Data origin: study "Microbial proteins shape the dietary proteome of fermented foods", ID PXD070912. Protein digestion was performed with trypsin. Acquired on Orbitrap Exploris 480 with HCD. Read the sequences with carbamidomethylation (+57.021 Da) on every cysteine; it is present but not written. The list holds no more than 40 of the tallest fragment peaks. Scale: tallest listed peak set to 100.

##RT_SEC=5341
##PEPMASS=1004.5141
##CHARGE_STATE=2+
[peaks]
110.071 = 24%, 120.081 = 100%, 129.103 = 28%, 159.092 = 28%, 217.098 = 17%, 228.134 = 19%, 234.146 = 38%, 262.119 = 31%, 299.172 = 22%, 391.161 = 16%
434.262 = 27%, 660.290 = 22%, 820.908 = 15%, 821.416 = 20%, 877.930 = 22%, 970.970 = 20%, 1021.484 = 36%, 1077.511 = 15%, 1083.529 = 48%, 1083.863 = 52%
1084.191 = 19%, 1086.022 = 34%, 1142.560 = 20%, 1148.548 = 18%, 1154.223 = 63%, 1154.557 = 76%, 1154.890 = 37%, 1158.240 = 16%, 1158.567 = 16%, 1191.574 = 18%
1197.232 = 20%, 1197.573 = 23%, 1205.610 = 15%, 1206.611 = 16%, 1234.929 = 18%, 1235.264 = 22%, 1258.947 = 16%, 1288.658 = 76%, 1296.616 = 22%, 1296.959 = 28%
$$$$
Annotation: -
First choice: no confident match
Precursor neutral mass: 2007.014 Da